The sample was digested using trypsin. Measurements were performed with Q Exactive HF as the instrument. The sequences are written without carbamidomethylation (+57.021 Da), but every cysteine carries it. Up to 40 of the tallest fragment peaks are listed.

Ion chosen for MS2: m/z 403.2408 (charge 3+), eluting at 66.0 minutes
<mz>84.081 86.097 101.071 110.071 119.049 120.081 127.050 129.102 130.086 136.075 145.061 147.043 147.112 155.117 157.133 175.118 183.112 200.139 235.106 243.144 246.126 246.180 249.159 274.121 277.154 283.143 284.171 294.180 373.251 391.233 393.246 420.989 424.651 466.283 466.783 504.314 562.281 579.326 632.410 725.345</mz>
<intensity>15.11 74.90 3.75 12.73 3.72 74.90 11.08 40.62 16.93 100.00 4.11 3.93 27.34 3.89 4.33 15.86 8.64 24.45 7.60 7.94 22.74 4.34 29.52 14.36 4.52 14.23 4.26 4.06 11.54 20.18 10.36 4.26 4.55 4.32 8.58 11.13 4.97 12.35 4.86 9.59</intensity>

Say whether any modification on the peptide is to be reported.
None to report.

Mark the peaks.
y1 +K = 147.11; y2 +F = 294.18; y3 +P = 391.23; y4 +L = 504.31; y5 +K = 632.41; y6^2 +L = 373.25; y8^2 +AD = 466.28; b2 +YI = 277.15; y1-H2O = 129.10; y1-NH3 = 130.09; a2 = 249.16; K-NH3 immonium = 84.08; L/I immonium = 86.10; F immonium = 120.08; Y immonium = 136.08

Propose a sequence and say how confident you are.
YIADLKLPFK
Confidence in the match: very strong

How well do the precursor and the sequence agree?
Since the calculated m/z is 403.2410, the error works out to -0.6 ppm.

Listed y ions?
y1, y2, y3, y4, y5, y6 and y8.

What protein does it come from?
Phosphomannomutase (100121864, A0A7M7G6T3), residues 106 to 115.

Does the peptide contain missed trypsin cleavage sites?
Yes, 1; the enzyme did not cut after K6.